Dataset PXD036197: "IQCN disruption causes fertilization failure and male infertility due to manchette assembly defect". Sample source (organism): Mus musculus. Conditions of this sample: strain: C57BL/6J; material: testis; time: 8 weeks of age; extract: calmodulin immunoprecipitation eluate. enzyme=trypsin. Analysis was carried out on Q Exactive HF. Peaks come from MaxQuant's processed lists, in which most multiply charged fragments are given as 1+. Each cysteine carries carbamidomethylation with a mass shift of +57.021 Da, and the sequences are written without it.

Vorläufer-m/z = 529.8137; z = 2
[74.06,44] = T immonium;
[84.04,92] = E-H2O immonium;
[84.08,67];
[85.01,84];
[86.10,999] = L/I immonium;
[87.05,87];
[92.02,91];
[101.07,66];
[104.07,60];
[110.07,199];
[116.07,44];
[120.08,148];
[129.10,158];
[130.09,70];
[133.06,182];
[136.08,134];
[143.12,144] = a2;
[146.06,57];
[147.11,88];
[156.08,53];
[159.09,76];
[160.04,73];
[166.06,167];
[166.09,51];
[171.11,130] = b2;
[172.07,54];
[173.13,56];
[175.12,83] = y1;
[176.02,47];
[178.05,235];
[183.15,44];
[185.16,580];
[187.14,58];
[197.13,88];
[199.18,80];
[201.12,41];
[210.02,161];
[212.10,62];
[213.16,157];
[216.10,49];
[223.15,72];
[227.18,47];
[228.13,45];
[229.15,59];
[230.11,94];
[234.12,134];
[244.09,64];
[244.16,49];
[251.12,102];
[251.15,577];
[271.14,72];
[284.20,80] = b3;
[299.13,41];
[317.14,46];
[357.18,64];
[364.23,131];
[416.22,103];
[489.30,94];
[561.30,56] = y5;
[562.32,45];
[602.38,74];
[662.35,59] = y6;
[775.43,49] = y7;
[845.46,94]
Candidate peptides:
1. AVLLTAVESR	0.75